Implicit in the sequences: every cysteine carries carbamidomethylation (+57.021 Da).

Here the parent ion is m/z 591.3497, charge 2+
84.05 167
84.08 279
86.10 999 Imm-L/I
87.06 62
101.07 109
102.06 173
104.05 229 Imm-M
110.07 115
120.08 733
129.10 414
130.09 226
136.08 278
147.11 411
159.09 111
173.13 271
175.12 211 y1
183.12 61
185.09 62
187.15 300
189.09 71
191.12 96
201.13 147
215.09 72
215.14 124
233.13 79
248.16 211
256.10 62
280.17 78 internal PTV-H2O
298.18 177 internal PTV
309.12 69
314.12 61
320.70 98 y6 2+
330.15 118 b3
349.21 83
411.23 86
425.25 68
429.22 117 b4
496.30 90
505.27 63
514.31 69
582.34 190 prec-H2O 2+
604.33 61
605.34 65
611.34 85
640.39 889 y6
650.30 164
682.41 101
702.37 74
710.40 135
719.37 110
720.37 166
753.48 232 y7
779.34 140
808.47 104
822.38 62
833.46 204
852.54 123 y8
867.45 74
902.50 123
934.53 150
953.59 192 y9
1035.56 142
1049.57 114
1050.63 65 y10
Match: MPTVIPPGLTR (confidence 0.99)
Chemical formula: C53H92N14O14S | Calculated monoisotopic mass: 1180.6638 Da | Mass error: +17.8 ppm | Share of listed intensity explained: 34% | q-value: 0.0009 | From protein: Splicing factor 1 (SF1, Q15637) | Neutral mass: 1180.685 Da

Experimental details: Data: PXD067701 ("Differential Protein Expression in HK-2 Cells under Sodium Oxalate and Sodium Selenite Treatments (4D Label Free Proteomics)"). Origin (species): Homo sapiens. Human proximal tubular HK-2 cells were exposed to sodium oxalate (with sodium selenite also studied) to investigate oxalate-induced injury and ferroptosis by label-free proteomics. These runs hold untreated HK-2 cells and sodium oxalate-treated cells, three replicates each. The protease used was trypsin. Instrument = Q Exactive; fragmentation = HCD.